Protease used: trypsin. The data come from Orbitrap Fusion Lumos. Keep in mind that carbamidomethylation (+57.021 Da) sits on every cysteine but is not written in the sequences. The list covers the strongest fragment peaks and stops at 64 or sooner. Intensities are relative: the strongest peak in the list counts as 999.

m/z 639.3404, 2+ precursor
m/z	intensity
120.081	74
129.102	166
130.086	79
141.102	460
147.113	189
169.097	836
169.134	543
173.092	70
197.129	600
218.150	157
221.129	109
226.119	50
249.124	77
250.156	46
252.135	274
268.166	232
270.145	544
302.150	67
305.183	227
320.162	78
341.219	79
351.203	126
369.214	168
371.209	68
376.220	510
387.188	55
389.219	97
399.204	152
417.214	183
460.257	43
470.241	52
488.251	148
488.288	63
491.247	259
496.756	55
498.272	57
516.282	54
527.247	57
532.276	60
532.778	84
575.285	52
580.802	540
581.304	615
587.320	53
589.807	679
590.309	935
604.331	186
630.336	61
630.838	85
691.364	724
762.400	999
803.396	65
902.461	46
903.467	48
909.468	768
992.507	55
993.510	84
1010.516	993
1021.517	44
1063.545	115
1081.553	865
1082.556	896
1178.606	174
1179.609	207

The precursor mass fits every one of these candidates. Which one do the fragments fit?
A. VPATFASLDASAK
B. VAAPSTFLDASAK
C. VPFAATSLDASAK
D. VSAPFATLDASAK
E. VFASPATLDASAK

It's A: VPATFASLDASAK. b and y ions that find a matching peak: 19 for A, 10 for B, 13 for C, 9 for D and 10 for E.

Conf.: very high
Explained peaks:
y1	147.113
y2	218.150
y3	305.183
y4	376.220
y5	491.247
y6	604.331
y7	691.364
y8	762.400
y9	909.468
y10	1010.516
y11	1081.553
y12	1178.606
y12^2	589.807
b2	197.129
b3	268.166
b4	369.214
b5	516.282
b6	587.320
b9	902.461
y1-H2O	129.102
y1-NH3	130.086
y10-H2O	992.507
y10-H2O^2	496.756
y11-H2O	1063.545
y11-H2O^2	532.276
y12-H2O^2	580.802
b3-H2O	250.156
b4-H2O	351.203
b5-H2O	498.272
a2	169.134
a4	341.219
a5	488.288
parent-H2O^2	630.336
PA-CO internal	141.102
PA internal	169.097
AT internal	173.092
TF-CO internal	221.129
TF internal	249.124
PAT-H2O internal	252.135
PAT internal	270.145
ATF-H2O internal	302.150
ATF internal	320.162
ASLD internal	387.188
PATF internal	417.214
PATFA internal	488.251
PATFAS internal	575.285
F immonium	120.081
y12-H2O^2 isotope	581.304
y12^2 isotope	590.309
parent-H2O^2 isotope	630.838
b9 isotope	903.467
y11 isotope	1082.556
y12 isotope	1179.609